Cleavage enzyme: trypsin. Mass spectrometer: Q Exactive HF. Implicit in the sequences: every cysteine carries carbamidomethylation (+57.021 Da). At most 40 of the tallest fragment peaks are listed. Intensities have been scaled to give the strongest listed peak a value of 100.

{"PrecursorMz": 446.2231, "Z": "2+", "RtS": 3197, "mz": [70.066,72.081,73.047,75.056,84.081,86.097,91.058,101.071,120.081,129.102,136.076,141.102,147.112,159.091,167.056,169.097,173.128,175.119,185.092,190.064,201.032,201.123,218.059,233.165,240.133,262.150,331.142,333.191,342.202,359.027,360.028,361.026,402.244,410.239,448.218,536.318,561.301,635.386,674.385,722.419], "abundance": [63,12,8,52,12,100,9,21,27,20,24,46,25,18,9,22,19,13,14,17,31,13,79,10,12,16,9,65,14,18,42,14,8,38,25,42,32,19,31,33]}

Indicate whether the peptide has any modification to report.
None to report.

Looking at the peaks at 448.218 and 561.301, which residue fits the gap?
Subtraction gives 113.083, which matches the residue mass of leucine or isoleucine (L/I) (113.084).

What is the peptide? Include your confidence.
1) GCIIDWK | near certain, 98%

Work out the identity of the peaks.
84.081 = imm K-NH3, 86.097 = imm L/I, 129.102 = y1-H2O+, 147.112 = y1+, 159.091 = imm W, 190.064 = a2+, 218.059 = b2+, 331.142 = b3+, 333.191 = y2+, 342.202 = int(IID), 448.218 = y3+, 561.301 = y4+, 674.385 = y5+

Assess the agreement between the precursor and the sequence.
Calculated m/z 446.2233 implies an error of -0.4 ppm.

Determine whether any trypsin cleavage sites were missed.
Count: 0.